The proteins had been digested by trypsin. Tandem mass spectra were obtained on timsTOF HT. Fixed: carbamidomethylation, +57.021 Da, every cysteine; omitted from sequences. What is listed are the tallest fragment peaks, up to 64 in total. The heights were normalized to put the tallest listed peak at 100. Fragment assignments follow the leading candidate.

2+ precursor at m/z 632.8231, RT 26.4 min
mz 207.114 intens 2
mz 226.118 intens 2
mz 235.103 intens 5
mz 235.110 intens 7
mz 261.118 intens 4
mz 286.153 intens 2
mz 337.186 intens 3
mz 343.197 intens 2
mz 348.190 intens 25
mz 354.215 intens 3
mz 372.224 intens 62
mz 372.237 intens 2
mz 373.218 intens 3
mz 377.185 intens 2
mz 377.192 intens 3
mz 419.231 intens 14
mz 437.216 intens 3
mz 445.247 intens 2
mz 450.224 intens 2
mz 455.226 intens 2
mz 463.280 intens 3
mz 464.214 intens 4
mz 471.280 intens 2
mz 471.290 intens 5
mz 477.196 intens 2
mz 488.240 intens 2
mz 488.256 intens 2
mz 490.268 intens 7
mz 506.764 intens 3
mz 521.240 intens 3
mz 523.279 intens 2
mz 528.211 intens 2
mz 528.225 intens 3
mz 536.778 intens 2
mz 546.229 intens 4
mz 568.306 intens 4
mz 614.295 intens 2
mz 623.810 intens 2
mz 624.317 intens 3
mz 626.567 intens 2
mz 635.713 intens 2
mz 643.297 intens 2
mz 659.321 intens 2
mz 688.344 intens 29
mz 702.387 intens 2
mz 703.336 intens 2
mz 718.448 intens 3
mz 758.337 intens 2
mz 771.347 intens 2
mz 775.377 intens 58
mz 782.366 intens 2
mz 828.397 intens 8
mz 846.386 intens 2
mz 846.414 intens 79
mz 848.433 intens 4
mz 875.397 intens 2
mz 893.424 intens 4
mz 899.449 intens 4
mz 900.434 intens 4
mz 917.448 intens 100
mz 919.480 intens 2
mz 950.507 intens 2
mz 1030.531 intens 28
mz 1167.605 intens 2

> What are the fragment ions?
mz,ion
372.224,y3
471.290,y4
688.344,y6
775.377,y7
846.414,y8
917.448,y9
1030.531,y10
235.110,b2
348.190,b3
419.231,b4
490.268,b5
893.424,b9
354.215,y3-18
614.295,y5-17
758.337,y7-17
828.397,y8-18
899.449,y9-18
900.434,y9-17
450.224,y9-18^2
506.764,y10-18^2
875.397,b9-18
207.114,a2
623.810,parent-18^2
624.317,parent-17^2
226.118,int(PQ)
343.197,int(IAAS)

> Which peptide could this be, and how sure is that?
- AYIAASGCVPQK: confident, 99%

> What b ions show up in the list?
b2, b3, b4, b5 and b9.

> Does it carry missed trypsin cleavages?
Zero missed sites.

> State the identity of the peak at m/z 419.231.
The annotation at m/z 419.231 is b4, which stands for the first 4 residues (AYIA), charge 1+.

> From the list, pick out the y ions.
y3, y4, y6, y7, y8, y9 and y10.